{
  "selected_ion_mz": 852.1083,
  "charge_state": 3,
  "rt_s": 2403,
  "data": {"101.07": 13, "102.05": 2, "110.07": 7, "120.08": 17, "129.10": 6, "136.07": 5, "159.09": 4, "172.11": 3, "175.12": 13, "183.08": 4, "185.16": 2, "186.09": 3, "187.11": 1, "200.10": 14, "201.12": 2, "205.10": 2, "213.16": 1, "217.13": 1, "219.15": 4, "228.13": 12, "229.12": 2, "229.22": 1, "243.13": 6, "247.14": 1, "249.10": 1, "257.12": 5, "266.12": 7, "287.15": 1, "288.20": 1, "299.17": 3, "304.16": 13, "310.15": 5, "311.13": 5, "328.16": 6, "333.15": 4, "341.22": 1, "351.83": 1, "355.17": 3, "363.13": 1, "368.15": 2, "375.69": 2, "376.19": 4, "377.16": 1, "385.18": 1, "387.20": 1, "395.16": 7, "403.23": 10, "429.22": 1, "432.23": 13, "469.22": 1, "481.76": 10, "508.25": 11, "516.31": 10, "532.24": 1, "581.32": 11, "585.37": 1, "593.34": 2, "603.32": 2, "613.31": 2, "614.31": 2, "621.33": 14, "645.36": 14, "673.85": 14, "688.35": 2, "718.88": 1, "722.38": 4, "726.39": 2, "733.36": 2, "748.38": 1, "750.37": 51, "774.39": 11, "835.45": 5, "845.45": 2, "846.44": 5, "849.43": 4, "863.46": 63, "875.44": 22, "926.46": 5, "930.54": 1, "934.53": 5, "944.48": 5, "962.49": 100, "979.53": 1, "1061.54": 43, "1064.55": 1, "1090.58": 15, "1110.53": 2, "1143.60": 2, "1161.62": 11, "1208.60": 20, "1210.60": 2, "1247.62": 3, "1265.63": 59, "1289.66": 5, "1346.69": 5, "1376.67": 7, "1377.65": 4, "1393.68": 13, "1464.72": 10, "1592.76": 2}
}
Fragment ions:
mz,ion
175.12,y1
304.16,y2
403.23,y3
516.31,y4
645.36,y5
774.39,y6
875.44,y7
1061.54,y9
1208.60,y10
1265.63,y11
1393.68,y12
1464.72,y13
846.44,y15(2+)
266.12,b2
395.16,b3
508.25,b4
621.33,b5
750.37,b6
375.69,b6(2+)
863.46,b7
432.23,b7(2+)
481.76,b8(2+)
1090.58,b9
1161.62,b10
581.32,b10(2+)
1289.66,b11
1346.69,b12
673.85,b12(2+)
429.22,y7-H2O(2+)
1247.62,y11-H2O
1376.67,y12-NH3
249.10,b2-NH3
377.16,b3-H2O
603.32,b5-H2O
845.45,b7-H2O
1143.60,b10-H2O
593.34,a5
722.38,a6
172.11,internal-QA-CO
185.16,internal-LV-CO
186.09,internal-QG
187.11,internal-VS
200.10,internal-QA
201.12,internal-VE-CO
205.10,internal-GF
213.16,internal-LV
219.15,internal-FV-CO
228.13,internal-VQ
229.12,internal-VE
243.13,internal-EI
247.14,internal-FV
257.12,internal-AQG
299.17,internal-VQA
328.16,internal-QAQ
333.15,internal-QGF
341.22,internal-LVQ
385.18,internal-QAQG
101.07,Q immonium
102.05,E immonium
110.07,H immonium
120.08,F immonium
Possible identities:
  HQEIIELVQAQGFVSTEELVER, high, 99%
Molecular formula: C112H180N30O38; Monoisotopic mass: 2553.3075 Da; Mass error: -1.7 ppm; Share of listed intensity explained: 76%; Backbone bonds with an ion: 19 of 21; From protein: Transcriptional regulator, DeoR family (VC_A0940, Q9KL10); Residues: 7-28

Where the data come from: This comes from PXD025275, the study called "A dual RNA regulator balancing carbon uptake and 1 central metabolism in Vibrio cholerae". Origin (species): Vibrio cholerae O1 biovar El Tor str. N16961. Experimental condition: material: cell lysate immunoprecipitate; genotype: wild type with SPA-tagged vcdP over-expression plasmid; treatment: anti-FLAG pull-down; medium: LB; time: mid-log phase. The protein sample was treated with trypsin for digestion. The fragmentation method was HCD, and the measurements were made on Q Exactive Plus.